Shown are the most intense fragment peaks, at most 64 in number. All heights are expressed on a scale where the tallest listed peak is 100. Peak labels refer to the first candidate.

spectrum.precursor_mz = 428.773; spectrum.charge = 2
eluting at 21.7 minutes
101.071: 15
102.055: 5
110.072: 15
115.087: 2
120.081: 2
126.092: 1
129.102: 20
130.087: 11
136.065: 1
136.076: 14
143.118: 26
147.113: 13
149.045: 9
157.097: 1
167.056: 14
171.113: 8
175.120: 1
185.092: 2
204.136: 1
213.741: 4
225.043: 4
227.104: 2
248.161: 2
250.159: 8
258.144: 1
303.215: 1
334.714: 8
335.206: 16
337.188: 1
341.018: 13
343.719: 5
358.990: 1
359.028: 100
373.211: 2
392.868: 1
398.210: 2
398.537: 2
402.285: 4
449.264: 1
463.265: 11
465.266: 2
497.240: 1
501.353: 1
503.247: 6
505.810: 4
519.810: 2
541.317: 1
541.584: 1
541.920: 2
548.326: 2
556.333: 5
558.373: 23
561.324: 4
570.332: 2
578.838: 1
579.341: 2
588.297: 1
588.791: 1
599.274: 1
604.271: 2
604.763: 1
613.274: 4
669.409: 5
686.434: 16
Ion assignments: a2 143.118 | y5 558.373 | y1-H2O 129.102 | y6 686.434 | y6-NH3^2 335.206 | imm(Q) 101.071 | y1 147.113 | y1-NH3 130.087 | b2 171.113 | y6-NH3 669.409 | y6^2 343.719 | y3 402.285 | y4 501.353 | y2 303.215
Candidates, best first:
1. GLQGVVRK | 65%
2. GIQGVVRK | 35%
The sequence fits with Ile and with Leu.
Observed mass: 855.531 Da

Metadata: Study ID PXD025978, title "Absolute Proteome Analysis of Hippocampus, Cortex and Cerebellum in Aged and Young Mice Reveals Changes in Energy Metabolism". Sample: Mus musculus. Conditions of this sample: strain: C57BL/10J; extract: SDS lysate, MED FASP LysC and trypsin digest. Protein digestion was performed with trypsin. How were the spectra acquired? On Q Exactive HF, using HCD.